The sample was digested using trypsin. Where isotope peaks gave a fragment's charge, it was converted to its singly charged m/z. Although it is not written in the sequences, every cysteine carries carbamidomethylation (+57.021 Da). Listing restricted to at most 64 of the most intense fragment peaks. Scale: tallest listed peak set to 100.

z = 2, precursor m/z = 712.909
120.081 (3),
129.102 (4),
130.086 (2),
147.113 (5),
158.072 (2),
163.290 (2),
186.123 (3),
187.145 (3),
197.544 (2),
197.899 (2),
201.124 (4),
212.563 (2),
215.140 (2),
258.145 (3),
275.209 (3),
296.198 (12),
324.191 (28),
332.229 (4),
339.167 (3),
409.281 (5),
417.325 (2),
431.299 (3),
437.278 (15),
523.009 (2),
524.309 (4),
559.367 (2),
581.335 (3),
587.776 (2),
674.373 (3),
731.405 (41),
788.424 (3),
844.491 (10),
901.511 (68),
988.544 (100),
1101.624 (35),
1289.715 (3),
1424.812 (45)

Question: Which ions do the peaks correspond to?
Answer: 129.102 -> y1-H2O; 130.086 -> y1-NH3; 147.113 -> y1; 186.123 -> GK internal; 201.124 -> LS internal; 258.145 -> LSG internal; 275.209 -> y2; 296.198 -> a3; 324.191 -> b3; 332.229 -> y3; 409.281 -> a4; 431.299 -> y4; 437.278 -> b4; 524.309 -> b5; 581.335 -> b6; 731.405 -> y7; 844.491 -> y8; 901.511 -> y9; 988.544 -> y10; 1101.624 -> y11; 1424.812 -> p

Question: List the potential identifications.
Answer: (-17.03)-QLVLSGLGDQVGKK (confidence 99%)

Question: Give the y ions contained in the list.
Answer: y1, y2, y3, y4, y7, y8, y9, y10 and y11.

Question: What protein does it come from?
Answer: RNA helicase (LOC118275053, A0A9R0DTR4, Spodoptera frugiperda), residues 948 to 961 (shared; other genes: 1).

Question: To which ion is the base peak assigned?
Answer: What appears at m/z 988.544 is y10, namely the last 10 residues (SGLGDQVGKK), charge 1+.

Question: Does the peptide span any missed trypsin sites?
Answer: 1, on the C-terminal side of K13.